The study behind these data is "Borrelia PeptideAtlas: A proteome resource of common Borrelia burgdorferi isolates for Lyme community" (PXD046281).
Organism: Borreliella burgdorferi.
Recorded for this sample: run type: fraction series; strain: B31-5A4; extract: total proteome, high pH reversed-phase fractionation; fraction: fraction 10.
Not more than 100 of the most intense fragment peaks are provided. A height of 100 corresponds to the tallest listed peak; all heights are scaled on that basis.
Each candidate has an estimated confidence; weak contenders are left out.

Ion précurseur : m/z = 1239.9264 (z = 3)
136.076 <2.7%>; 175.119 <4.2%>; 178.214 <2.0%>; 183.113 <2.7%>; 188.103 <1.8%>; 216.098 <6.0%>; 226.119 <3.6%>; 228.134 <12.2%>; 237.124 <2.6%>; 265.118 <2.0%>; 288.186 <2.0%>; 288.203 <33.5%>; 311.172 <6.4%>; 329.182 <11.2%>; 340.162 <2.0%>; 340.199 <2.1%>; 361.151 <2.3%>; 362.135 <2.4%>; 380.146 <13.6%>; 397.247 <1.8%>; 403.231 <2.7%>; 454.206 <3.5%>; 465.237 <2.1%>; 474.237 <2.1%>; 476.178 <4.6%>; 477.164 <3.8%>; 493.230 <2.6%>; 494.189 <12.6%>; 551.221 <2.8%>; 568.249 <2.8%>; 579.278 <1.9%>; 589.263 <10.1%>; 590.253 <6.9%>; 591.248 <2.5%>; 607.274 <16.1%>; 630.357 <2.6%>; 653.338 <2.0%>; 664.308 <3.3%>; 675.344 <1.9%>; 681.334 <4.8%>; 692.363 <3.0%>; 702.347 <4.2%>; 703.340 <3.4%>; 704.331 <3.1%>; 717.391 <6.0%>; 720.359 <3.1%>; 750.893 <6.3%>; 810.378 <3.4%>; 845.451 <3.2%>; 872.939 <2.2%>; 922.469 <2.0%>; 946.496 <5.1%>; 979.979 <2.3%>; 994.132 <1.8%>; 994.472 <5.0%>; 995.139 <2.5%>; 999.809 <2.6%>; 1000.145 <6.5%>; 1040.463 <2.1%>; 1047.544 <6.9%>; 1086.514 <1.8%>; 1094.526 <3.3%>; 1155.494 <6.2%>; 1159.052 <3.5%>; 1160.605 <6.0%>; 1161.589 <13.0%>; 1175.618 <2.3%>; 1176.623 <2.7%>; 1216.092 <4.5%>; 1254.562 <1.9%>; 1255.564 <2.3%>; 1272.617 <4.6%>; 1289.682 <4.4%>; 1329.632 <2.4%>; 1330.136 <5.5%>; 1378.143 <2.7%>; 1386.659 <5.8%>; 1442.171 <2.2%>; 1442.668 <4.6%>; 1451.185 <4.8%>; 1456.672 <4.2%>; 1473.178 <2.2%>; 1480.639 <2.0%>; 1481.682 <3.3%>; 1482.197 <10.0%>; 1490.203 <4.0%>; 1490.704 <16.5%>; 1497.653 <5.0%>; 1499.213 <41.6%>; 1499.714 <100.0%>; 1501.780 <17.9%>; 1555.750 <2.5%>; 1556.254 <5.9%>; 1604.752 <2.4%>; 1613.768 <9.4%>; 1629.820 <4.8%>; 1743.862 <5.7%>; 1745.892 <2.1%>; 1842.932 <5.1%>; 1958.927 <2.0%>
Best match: INTYDIPQ[Deamidated]NNNLETEDVNEPNKNTTQSNIDLR (confidence 0.30); else INTYDIPQNNNLETEDVNEPNKNTTQSNIDLR at M+1 (confidence 0.25); else INTYDIPQNN[Deamidated]NLETEDVNEPNKNTTQSNIDLR (confidence 0.20); else INTYDIPQN[Deamidated]NNLETEDVNEPNKNTTQSNIDLR (confidence 0.15)
Observed mass: 3716.757 Da
Fragment ions for the first candidate: 136.076 imm Y, 175.119 y1, 188.103 int. NT-CO, 216.098 int. NT, 228.134 b2, 237.124 int. TY-CO, 265.118 int. TY, 288.203 y2, 311.172 b3-H2O, 329.182 b3, 340.199 int. PNK, 362.135 int. TYD-H2O, 380.146 int. TYD, 403.231 y3, 465.237 y8-NH3^2+, 474.237 b4-H2O, 493.230 int. TYDI, 494.189 int. NTYD, 579.278 a5, 589.263 b5-H2O, 590.253 b5-NH3, 591.248 b5-NH3 13C, 607.274 b5, 630.357 y5, 692.363 a6, 717.391 y6, 720.359 b6, 750.893 y13^2+, 845.451 y7, 946.496 y8, 1047.544 y9, 1094.526 y19^2+, 1159.052 y20^2+, 1161.589 y10, 1272.617 y22^2+, 1289.682 y11, 1329.632 y23^2+, 1330.136 y23^2+ 13C, 1442.171 y25-H2O^2+, 1442.668 y25-NH3^2+, 1451.185 y25^2+, 1490.704 y26-H2O^2+, 1499.714 y26^2+, 1556.254 y27^2+, 1604.752 y28-H2O^2+, 1613.768 y28^2+, 1629.820 y14, 1743.862 y15, 1842.932 y16